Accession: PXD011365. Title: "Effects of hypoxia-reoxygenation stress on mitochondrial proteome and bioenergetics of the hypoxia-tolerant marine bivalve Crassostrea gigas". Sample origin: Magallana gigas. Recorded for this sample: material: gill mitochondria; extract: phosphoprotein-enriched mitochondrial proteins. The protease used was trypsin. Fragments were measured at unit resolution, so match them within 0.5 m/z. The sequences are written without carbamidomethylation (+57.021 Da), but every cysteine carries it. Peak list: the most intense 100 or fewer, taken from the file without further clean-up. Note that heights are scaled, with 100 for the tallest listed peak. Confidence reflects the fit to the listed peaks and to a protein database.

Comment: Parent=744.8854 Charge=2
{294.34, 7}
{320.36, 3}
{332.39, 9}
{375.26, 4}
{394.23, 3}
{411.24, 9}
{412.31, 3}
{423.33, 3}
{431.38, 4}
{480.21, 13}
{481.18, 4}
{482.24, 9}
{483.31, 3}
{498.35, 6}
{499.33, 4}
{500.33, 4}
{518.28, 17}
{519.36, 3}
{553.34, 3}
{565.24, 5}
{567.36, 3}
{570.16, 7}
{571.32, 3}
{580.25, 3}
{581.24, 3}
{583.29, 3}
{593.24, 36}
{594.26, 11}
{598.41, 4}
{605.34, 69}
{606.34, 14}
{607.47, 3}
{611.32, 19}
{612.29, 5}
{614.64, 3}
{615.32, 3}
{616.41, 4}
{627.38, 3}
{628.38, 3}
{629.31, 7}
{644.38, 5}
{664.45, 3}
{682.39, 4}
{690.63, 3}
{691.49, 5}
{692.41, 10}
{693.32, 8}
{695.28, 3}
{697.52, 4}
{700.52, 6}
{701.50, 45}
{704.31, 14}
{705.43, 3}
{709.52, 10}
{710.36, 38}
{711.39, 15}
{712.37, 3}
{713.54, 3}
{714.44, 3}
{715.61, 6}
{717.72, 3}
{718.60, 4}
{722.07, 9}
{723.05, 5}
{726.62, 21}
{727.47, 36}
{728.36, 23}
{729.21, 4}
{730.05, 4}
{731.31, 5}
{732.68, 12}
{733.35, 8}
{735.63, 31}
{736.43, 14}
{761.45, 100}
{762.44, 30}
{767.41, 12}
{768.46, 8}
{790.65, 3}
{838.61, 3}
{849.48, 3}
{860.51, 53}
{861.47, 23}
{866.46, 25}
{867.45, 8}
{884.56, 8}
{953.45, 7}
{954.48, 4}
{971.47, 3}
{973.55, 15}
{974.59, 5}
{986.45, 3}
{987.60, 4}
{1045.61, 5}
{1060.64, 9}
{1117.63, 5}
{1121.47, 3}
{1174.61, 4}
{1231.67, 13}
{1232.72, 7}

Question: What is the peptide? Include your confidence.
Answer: {"EQGGGSIVGVSSVQGK": "99%"}

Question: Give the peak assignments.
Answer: 332.39 y3, 411.24 b5-H2O, 412.31 b5-H2O+i, 518.28 y5, 519.36 y5+i, 605.34 y6, 606.34 y6+i, 611.32 b7-H2O, 629.31 b7, 704.31 y7, 705.43 y7+i, 710.36 b8-H2O, 711.39 b8-H2O+i, 728.36 b8, 729.21 b8+i, 735.63 precursor-H2O^2, 761.45 y8, 762.44 y8+i, 767.41 b9-H2O, 860.51 y9, 861.47 y9+i, 866.46 b10-H2O, 884.56 b10, 953.45 b11-H2O, 971.47 b11, 973.55 y10, 974.59 y10+i, 1060.64 y11, 1117.63 y12, 1174.61 y13, 1231.67 y14, 1232.72 y14+i

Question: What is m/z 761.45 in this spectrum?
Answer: The peak at m/z 761.45 comes from y8, that is, the last 8 residues (GVSSVQGK), charge 1+.

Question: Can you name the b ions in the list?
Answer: b7, b8, b10 and b11.

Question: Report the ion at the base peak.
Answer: Ion y8 is the peak at m/z 761.45: the last 8 residues (GVSSVQGK), charge 1+.